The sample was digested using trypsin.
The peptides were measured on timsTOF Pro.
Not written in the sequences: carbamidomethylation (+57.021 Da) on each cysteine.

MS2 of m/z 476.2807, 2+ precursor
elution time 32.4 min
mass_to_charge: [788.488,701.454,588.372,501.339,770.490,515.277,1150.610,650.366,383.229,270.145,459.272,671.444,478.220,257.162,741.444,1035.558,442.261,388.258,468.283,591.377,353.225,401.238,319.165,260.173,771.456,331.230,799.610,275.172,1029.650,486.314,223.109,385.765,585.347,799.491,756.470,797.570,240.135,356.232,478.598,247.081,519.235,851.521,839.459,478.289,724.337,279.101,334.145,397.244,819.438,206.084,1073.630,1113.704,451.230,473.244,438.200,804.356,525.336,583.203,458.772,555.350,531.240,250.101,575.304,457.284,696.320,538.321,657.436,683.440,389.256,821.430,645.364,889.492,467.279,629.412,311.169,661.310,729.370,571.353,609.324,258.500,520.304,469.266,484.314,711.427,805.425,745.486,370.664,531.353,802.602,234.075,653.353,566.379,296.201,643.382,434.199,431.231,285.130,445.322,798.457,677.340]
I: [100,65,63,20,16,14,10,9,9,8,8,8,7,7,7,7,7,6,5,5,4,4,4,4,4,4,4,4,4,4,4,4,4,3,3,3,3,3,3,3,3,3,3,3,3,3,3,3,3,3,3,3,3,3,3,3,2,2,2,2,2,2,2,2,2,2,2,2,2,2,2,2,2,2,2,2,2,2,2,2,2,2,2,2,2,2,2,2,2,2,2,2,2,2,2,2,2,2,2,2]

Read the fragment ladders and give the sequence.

The neutral mass of the precursor (m/z 476.2807, 2+) is 950.547 Da.

y ions: C-terminus first, starting mass water plus a proton (19.018):
y2 275.172: +256.154 = a gap consistent with K + Q
y3 388.258: +113.086 = L/I
y4 501.339: +113.081 = L/I
y5 588.372: +87.033 = S
y6 701.454: +113.082 = L/I
y7 788.488: +87.034 = S
From the end of the y ladder to the whole peptide (MH+): 163.07 = Y

These steps get as far as YSLSLL(256.154 Da), leaving the gaps open. I and L are not distinguished.

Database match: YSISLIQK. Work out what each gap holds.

The gap of 256.154 is QK, calculated 256.154.
Its calculated mass is 950.544 Da, and the precursor gives 950.547.

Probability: 99%
Explained peaks:
ion	m/z
y2 +QK	275.172
y3 +I	388.258
y4 +L	501.339
y5 +S	588.372
y6 +I	701.454
y7 +S	788.488
y2-H2O	257.162
y4-NH3	484.314
y6-H2O	683.440
y7-NH3	771.456
a2	223.109
prec-H2O(2+)	467.279
int. SISL	401.238